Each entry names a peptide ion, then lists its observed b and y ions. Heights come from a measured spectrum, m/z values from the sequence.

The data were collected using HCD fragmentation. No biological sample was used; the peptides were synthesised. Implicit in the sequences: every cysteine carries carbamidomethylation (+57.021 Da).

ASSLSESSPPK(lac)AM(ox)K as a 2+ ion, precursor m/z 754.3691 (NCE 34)
147.113 4 y(1)
159.076 5 b(2)
246.108 13 b(3)
294.148 9 y(2)
359.193 3 b(4)
365.185 14 y(3)
423.723 1 y(7)(2+)
446.225 5 b(5)
565.301 3 y(4)
662.354 15 y(5)
759.407 100 y(6)
846.439 26 y(7)
933.471 33 y(8)
1062.514 17 y(9)
1149.546 33 y(10)
1262.630 2 y(11)
1349.662 1 y(12)

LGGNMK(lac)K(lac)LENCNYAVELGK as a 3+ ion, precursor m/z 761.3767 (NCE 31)
147.113 27 y(1)
159.113 2 y(3)(2+)
171.113 29 b(2)
204.134 100 y(2)
228.134 11 b(3)
317.218 69 y(3)
337.171 2 b(6)(2+)
342.177 21 b(4)
437.229 17 b(7)(2+)
446.261 69 y(4)
473.218 25 b(5)
493.771 1 b(8)(2+)
545.329 51 y(5)
558.292 4 b(9)(2+)
615.313 5 b(10)(2+)
616.366 78 y(6)
673.334 53 b(6)
752.350 1 b(12)(2+)
779.430 47 y(7)
873.450 43 b(7)
893.473 30 y(8)
986.534 9 b(8)
1085.019 1 y(18)(2+)
1115.577 19 b(9)
1229.620 1 b(10)
1296.589 1 y(11)
1389.650 1 b(11)
1609.789 1 y(13)

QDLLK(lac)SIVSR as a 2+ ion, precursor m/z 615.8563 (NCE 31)
175.119 42 y(1)
244.093 39 b(2)
262.151 21 y(2)
357.177 41 b(3)
361.219 28 y(3)
381.229 7 y(6)(2+)
435.750 3 b(7)(2+)
437.771 7 y(7)(2+)
470.261 17 b(4)
474.303 14 y(4)
494.313 1 y(8)(2+)
561.336 100 y(5)
670.377 4 b(5)
757.409 1 b(6)
761.452 88 y(6)
874.536 52 y(7)
987.620 26 y(8)
1102.647 12 y(9)

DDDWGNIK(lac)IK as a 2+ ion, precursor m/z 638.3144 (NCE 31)
147.113 85 y(1)
231.061 53 b(2)
260.197 24 y(2)
346.088 59 b(3)
460.313 51 y(3)
532.167 15 b(4)
573.397 13 y(4)
589.189 9 b(5)
687.440 38 y(5)
703.232 2 b(6)
744.461 100 y(6)
930.541 25 y(7)
1016.432 3 b(8)
1045.568 3 y(8)
1129.516 2 b(9)

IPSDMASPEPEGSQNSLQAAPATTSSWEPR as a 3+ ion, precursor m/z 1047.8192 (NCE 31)
175.119 3 y(1)
211.144 3 b(2)
272.172 25 y(2)
298.176 1 b(3)
401.214 4 y(3)
413.203 8 b(4)
482.230 2 y(8)(2+)
544.244 6 b(5)
566.275 20 y(10)(2+)
587.294 9 y(4)
601.794 2 y(11)(2+)
615.281 18 b(6)
674.326 6 y(5)
701.341 2 y(13)(2+)
702.313 18 b(7)
761.358 7 y(6)
799.365 1 b(8)
862.405 11 y(7)
928.408 27 b(9)
963.453 13 y(8)
994.477 1 y(19)(2+)
1025.461 1 b(10)
1034.490 4 y(9)
1131.543 100 y(10)
1154.503 8 b(11)
1172.046 1 y(22)(2+)
1202.580 22 y(11)
1211.525 3 b(12)
1264.088 1 y(24)(2+)
1273.617 17 y(12)
1298.557 2 b(13)
1401.676 12 y(13)
1426.615 1 b(14)
1514.683 1 y(29)(2+)
1514.760 1 y(14)
1627.690 1 b(16)
1740.775 2 b(17)
1843.893 1 y(17)

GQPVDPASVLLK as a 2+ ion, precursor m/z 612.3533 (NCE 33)
147.113 15 y(1)
186.087 45 b(2)
260.197 8 y(2)
283.140 5 b(3)
364.239 4 y(7)(2+)
373.281 12 y(3)
382.208 2 b(4)
421.753 2 y(8)(2+)
472.349 4 y(4)
497.235 1 b(5)
519.813 51 y(10)(2+)
559.381 7 y(5)
630.419 4 y(6)
727.471 100 y(7)
842.498 87 y(8)
941.567 29 y(9)
1038.619 79 y(10)

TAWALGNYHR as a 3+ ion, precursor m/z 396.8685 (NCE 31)
156.593 1 y(2)(2+)
173.092 56 b(2)
175.119 44 y(1)
238.124 2 y(3)(2+)
295.146 5 y(4)(2+)
312.178 22 y(2)
323.656 20 y(5)(2+)
359.171 6 b(3)
380.198 37 y(6)(2+)
415.717 29 y(7)(2+)
430.208 4 b(4)
475.241 17 y(3)
508.757 34 y(8)(2+)
543.293 3 b(5)
544.275 1 y(9)(2+)
589.284 16 y(4)
646.306 100 y(5)
759.390 73 y(6)
830.427 50 y(7)

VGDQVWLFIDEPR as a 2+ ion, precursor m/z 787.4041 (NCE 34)
157.097 4 b(2)
175.119 5 y(1)
272.124 11 b(3)
272.172 42 y(2)
400.183 24 b(4)
401.214 18 y(3)
499.251 7 b(5)
516.241 9 y(4)
629.325 14 y(5)
685.330 2 b(6)
776.394 42 y(6)
798.414 2 b(7)
889.478 43 y(7)
945.483 1 b(8)
1075.557 100 y(8)
1174.625 22 y(9)
1302.684 2 y(10)
1417.711 1 y(11)
1474.733 3 y(12)

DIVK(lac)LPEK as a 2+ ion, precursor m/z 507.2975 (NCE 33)
147.113 22 y(1)
229.118 34 b(2)
276.155 5 y(2)
328.187 3 b(3)
343.708 1 y(5)(2+)
373.208 100 y(3)
393.242 13 y(6)(2+)
486.292 33 y(4)
528.303 1 b(4)
686.408 44 y(5)
785.477 68 y(6)

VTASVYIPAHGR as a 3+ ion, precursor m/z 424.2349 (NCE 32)
175.119 13 y(1)
185.103 5 y(3)(2+)
201.123 57 b(2)
220.622 1 y(4)(2+)
232.140 4 y(2)
269.148 22 y(5)(2+)
272.160 2 b(3)
325.690 5 y(6)(2+)
359.193 6 b(4)
369.199 8 y(3)
407.222 7 y(7)(2+)
440.236 12 y(4)
456.756 2 y(8)(2+)
500.272 1 y(9)(2+)
535.791 2 y(10)(2+)
537.289 100 y(5)
586.315 4 y(11)(2+)
650.373 17 y(6)
813.437 25 y(7)
831.461 1 b(8)
912.505 3 y(8)
999.537 3 y(9)
1070.574 1 y(10)

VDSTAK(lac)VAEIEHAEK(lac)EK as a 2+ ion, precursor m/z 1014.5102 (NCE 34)
147.113 7 y(1)
215.103 13 b(2)
276.155 5 y(2)
302.135 6 b(3)
403.182 3 b(4)
474.219 10 b(5)
476.271 17 y(3)
605.314 15 y(4)
628.312 2 y(10)(2+)
674.336 14 b(6)
676.351 24 y(5)
773.404 4 b(7)
777.904 7 y(12)(2+)
813.410 38 y(6)
813.423 38 y(13)(2+)
844.441 3 b(8)
863.947 4 y(14)(2+)
907.463 6 y(15)(2+)
942.453 30 y(7)
964.976 2 y(16)(2+)
973.484 3 b(9)
1055.537 28 y(8)
1184.579 27 y(9)
1255.616 100 y(10)
1352.669 2 b(12)
1354.685 62 y(11)
1423.706 2 b(13)
1552.749 4 b(14)
1554.801 24 y(12)
1625.838 11 y(13)

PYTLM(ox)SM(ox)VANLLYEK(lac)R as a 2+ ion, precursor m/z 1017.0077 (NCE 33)
175.119 100 y(1)
261.123 63 b(2)
362.171 69 b(3)
375.235 52 y(2)
475.255 15 b(4)
504.278 21 y(3)
667.341 53 y(4)
709.323 87 b(6)
780.425 35 y(5)
968.481 59 y(15)(2+)
1007.552 38 y(7)
1078.589 93 y(8)
1177.658 45 y(9)
1253.590 26 b(11)
1324.693 29 y(10)
1411.725 28 y(11)

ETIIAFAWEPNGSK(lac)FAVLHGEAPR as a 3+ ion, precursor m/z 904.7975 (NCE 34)
175.119 18 y(1)
231.098 14 b(2)
272.172 7 y(2)
343.209 19 y(3)
344.182 25 b(3)
457.266 9 b(4)
528.303 4 b(5)
529.273 40 y(5)
648.857 3 y(11)(2+)
666.332 40 y(6)
675.371 4 b(6)
720.883 5 y(13)(2+)
777.905 3 y(14)(2+)
779.416 42 y(7)
826.431 100 y(15)(2+)
878.484 22 y(8)
882.436 17 b(15)(2+)
890.952 7 y(16)(2+)
949.521 33 y(9)
983.992 9 y(17)(2+)
1019.511 9 y(18)(2+)
1061.530 3 b(9)
1093.045 5 y(19)(2+)
1096.590 37 y(10)
1128.563 5 y(20)(2+)
1296.706 17 y(11)
1383.738 8 y(12)
1440.759 15 y(13)
1554.802 4 y(14)
1651.855 49 y(15)

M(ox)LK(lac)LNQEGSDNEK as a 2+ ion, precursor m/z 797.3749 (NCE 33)
147.113 28 y(1)
261.127 16 b(2)
390.198 18 y(3)
461.243 100 b(3)
649.279 37 y(6)
778.321 34 y(7)
1020.423 77 y(9)
1133.507 55 y(10)
1333.623 25 y(11)